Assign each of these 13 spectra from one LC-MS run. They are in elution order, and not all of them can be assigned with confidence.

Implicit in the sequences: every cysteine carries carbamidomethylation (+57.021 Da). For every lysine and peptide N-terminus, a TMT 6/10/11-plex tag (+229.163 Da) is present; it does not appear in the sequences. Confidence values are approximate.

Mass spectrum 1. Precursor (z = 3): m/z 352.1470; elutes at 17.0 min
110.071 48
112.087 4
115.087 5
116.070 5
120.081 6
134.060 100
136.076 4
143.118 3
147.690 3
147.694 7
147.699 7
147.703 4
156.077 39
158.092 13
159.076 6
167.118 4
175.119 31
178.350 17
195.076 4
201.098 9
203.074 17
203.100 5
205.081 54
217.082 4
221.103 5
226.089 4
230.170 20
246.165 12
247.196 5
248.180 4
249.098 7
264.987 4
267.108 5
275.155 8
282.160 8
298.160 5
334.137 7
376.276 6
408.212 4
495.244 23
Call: unknown

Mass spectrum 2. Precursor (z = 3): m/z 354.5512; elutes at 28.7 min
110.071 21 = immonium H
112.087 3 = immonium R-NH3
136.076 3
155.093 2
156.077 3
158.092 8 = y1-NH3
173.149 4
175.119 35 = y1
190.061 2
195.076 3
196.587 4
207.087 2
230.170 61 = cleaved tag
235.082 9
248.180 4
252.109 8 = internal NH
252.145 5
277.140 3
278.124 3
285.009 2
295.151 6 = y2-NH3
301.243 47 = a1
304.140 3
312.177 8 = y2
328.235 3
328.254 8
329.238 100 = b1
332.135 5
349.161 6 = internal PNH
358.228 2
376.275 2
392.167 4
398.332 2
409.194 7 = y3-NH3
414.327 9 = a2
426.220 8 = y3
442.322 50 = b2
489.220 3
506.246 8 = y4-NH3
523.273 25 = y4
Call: VLPPNHR
Probability correct: 95%

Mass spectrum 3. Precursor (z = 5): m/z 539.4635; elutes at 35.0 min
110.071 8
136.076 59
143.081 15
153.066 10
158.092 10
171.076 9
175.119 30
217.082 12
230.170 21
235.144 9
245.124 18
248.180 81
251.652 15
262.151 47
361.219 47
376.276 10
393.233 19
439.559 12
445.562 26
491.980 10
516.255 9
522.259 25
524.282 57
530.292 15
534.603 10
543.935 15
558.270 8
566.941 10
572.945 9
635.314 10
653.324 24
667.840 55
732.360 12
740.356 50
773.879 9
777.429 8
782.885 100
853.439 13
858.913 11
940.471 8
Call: unknown

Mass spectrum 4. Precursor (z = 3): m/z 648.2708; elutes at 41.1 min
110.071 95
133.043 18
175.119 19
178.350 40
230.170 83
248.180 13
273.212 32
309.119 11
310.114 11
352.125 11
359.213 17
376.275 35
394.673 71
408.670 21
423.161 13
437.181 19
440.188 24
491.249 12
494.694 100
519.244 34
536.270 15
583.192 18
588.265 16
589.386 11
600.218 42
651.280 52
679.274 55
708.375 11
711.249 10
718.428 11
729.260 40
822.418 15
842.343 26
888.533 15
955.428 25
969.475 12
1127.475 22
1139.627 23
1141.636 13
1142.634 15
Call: unassigned

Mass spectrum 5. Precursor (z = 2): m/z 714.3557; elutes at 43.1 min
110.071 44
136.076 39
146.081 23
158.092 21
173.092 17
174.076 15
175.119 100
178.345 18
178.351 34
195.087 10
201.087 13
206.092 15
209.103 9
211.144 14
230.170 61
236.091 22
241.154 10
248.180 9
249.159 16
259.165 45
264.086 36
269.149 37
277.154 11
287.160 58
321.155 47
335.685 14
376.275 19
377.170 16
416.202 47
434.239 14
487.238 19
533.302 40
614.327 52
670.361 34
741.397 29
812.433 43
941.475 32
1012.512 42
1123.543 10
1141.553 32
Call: no reliable match

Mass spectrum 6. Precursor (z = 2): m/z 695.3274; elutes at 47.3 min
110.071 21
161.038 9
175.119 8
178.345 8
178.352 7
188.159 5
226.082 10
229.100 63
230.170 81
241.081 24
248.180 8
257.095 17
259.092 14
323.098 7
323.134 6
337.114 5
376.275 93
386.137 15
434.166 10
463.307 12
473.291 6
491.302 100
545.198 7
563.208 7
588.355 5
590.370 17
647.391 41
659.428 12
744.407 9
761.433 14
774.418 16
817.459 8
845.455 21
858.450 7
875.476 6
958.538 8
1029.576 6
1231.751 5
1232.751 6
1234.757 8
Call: no reliable match
Seems to contain ions of: GSLTEGALAHSGNPVSK/3 at m/z 695.06, with y1 = 376.275; y2 = 463.307; b4 = 588.355; y4 = 659.428; b6 = 774.418; b7 = 845.455; b8 = 958.538; b9 = 1029.576

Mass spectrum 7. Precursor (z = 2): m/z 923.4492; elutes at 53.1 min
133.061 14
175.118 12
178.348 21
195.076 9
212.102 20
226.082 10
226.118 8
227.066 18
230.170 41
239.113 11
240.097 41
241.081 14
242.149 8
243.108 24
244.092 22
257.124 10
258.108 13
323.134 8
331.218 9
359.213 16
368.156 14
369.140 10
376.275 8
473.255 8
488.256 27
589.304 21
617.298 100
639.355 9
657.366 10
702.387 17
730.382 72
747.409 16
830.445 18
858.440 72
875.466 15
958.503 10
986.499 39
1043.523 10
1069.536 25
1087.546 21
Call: no confident match

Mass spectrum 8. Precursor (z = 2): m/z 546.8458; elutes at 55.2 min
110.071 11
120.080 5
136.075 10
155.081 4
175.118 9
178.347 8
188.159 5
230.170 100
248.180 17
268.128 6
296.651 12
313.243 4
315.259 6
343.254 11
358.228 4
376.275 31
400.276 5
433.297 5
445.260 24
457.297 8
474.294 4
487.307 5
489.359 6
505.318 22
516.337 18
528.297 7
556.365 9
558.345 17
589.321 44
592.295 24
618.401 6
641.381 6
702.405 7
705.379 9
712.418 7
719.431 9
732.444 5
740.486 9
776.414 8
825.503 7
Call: unidentified

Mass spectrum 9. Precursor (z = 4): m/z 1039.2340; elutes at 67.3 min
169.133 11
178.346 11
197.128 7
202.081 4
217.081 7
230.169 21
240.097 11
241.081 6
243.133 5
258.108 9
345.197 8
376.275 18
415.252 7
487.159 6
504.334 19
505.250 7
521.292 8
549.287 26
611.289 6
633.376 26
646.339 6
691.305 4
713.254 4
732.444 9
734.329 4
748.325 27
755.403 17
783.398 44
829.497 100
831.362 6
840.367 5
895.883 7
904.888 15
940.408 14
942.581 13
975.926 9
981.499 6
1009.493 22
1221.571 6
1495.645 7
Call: no confident match

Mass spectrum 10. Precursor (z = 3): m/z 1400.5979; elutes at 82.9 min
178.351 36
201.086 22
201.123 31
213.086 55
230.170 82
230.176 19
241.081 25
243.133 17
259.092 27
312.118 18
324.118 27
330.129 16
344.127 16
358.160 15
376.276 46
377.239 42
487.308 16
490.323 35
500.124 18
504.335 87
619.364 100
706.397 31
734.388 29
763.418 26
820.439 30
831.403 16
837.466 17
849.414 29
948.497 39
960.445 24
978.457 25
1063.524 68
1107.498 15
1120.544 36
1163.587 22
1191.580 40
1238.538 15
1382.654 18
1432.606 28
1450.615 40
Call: unidentified

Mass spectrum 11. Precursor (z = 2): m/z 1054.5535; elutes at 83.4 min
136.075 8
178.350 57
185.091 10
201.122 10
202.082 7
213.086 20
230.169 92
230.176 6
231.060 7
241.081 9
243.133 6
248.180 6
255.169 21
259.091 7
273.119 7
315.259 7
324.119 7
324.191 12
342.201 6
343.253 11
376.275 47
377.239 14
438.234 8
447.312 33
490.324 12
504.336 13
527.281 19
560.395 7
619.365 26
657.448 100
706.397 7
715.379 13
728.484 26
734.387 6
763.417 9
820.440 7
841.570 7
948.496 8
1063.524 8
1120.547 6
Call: no peptide assigned

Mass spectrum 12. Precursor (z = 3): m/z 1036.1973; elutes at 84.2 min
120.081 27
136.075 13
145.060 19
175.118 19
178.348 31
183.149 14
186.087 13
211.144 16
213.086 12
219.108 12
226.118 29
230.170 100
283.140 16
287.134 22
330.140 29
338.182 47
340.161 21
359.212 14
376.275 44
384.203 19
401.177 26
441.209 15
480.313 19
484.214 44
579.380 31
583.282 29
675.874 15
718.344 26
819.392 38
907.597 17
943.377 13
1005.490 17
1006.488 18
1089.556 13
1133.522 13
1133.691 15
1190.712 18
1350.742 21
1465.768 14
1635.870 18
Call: no reliable match

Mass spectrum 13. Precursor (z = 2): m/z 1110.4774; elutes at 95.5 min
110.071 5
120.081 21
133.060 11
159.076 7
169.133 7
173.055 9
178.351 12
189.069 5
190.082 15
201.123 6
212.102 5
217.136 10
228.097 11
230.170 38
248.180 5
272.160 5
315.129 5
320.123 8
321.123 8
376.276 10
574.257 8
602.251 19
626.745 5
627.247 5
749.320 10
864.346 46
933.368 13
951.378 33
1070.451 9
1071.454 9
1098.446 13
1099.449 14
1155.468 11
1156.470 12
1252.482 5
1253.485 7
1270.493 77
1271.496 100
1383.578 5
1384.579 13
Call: no confident match

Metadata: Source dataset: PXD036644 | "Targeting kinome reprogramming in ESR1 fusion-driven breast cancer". Organisms in this study: Homo sapiens and Mus musculus. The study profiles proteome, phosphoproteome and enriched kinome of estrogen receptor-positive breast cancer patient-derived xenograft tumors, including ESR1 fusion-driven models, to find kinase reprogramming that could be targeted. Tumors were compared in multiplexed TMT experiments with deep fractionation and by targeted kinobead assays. Cryo-pulverized tumors lysed in 8M urea, LysC/trypsin digested, TMT11 labelled, high-pH RP fractionated (96 to 25 fractions); Fe-NTA phosphopeptide enrichment; Easy-nLC 1200 with Orbitrap Fusion Lumos, HCD. Sample conditions: material: patient-derived xenograft tumor; clinical group: ER-positive breast cancer; fraction: 04. The enzyme used for digestion was trypsin. Fragmentation was done with HCD.